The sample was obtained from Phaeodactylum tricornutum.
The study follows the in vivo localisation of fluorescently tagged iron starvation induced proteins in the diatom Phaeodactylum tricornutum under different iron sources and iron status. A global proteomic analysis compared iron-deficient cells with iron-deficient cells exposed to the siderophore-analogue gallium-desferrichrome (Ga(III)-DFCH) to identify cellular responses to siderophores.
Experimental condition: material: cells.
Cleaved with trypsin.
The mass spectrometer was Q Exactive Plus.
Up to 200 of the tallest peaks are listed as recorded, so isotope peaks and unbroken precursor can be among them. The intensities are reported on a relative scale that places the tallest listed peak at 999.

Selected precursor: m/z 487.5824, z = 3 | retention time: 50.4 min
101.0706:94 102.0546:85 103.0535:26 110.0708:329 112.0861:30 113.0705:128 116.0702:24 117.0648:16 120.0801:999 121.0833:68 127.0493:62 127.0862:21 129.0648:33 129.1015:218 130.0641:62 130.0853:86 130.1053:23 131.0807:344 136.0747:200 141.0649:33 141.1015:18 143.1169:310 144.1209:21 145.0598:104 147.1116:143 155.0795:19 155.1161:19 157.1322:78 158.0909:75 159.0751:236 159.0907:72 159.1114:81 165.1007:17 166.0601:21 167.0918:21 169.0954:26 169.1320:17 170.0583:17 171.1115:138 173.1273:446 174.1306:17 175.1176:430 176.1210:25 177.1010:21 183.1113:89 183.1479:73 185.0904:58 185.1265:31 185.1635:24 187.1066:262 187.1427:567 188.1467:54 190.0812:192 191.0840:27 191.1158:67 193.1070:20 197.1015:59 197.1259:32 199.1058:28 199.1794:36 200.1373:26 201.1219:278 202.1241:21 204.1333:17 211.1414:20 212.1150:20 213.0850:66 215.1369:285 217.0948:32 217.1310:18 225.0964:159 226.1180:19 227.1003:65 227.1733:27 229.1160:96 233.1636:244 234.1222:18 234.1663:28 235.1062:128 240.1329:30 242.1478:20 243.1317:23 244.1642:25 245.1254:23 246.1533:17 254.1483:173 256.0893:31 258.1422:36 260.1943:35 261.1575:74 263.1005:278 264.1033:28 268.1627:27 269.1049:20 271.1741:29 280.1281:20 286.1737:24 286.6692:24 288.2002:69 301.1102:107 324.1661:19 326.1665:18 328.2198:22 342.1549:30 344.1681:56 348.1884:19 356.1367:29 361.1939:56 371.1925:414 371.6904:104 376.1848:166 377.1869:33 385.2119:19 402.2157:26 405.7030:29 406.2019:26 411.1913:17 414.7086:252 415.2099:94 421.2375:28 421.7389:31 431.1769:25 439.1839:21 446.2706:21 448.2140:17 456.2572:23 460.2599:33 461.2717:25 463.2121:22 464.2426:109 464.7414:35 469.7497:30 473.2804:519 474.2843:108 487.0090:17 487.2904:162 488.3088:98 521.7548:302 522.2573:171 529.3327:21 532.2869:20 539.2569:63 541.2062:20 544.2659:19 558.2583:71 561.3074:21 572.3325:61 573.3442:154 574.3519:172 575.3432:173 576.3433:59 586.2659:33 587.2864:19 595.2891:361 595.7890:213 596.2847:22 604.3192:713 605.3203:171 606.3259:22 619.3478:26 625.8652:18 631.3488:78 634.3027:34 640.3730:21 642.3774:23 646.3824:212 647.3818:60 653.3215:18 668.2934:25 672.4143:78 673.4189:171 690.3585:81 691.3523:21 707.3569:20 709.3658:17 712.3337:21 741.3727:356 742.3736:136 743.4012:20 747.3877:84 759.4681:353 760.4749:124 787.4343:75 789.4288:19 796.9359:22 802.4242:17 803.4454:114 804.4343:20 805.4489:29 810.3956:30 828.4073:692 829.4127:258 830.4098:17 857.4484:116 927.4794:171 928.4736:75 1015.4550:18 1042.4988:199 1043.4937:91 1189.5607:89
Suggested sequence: ASLFDVSHMGQIR (secure, 99%)
Chemical formula: C63H101N19O19S
Calculated monoisotopic mass: 1459.7242 Da
Mass error: +0.8 ppm
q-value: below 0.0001
Protein's organism: Phaeodactylum tricornutum
Residues whose order the peaks leave open: A1-S2, G10-Q11
Peak identities: 120.08 F immonium, 604.32 y5, 828.41 y7, 473.28 y4, 173.13 int(SL-CO), 175.12 y1, 371.19 y6^2, 595.29 y10^2, 741.37 y6, 131.08 a2, 110.07 H immonium, 521.75 y9^2, 201.12 int(SL), 263.10 int(FD), 187.11 int(VS), 829.41 y7+i, 414.71 y7^2, 233.16 int(LF-CO), 159.08 b2, 595.79 y10^2+i, 1042.50 y9, 254.15 b3-H2O, 522.26 y9^2+i, 927.48 y8, 605.32 y5+i, 376.18 int(LFD), 225.10 int(SH), 742.37 y6+i, 235.11 int(FD-CO), 464.24 y8^2, 474.28 y4+i, 371.69 y6^2+i, 415.21 y7^2+i, 101.07 Q immonium, 1043.49 y9+i, 183.11 int(SL-H2O), 1189.56 y10, 159.11 int(VS-CO), 158.09 y1-NH3, 261.16 int(LF), 288.20 y2, 121.08 F immonium+i, 197.10 int(SH-CO), 464.74 y8^2+i, 141.06 b2-H2O, 377.19 int(LFD)+i, 112.09 R-NH3 immonium, 810.40 y7-H2O, 271.17 y2-NH3, 356.14 int(SHM), 405.70 y7-H2O^2, 264.10 int(FD)+i, 234.17 int(LF-CO)+i, 169.10 int(VS-H2O), 406.20 y7-H2O^2+i, 244.16 a3, 176.12 y1+i, 456.26 y4-NH3, 463.21 int(SLFD), 606.33 y5+2i, 202.12 int(SL)+i, 269.10 int(HM), 242.15 int(QI), 587.29 y5-NH3, 348.19 int(SLF), 324.17 int(VSH), 830.41 y7+2i, 174.13 int(SL-CO)+i